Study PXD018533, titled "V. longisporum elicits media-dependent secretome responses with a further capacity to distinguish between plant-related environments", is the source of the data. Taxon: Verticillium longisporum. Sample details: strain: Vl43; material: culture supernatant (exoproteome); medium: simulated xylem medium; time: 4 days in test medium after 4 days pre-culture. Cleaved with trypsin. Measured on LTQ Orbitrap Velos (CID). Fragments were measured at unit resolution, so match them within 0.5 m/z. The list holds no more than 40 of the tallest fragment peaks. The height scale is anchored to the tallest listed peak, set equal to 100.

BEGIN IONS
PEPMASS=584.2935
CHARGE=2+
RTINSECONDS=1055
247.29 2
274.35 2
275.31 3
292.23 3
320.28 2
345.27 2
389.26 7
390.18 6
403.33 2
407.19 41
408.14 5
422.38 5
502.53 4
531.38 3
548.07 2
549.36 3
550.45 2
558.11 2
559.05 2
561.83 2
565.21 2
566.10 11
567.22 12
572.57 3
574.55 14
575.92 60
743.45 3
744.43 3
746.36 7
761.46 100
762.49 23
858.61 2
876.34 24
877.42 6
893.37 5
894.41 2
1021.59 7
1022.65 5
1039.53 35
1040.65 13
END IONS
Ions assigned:
y(7) 761.46
b(3) 407.19
y(9) 1039.53
y(8) 876.34
y(7) isotope 762.49
y(9) isotope 1040.65
b(7) 746.36
b(3)-H2O 389.26
y(8) isotope 877.42
b(8) 893.37
y(3) 422.38
b(3) isotope 408.14
b(2) 292.23
y(7)-H2O 743.45
b(2)-H2O 274.35
b(8) isotope 894.41
Proposed sequence: KYDPNGAFQK
Assignment confidence: almost certain, 99%
Calculated monoisotopic mass: 1166.5720 Da
Error: +0.4 ppm
Explained intensity: 64%
Bond coverage: 5 of 9
Measured neutral mass: 1166.572 Da
Residues the ladder does not order: P4-A7, Q9-K10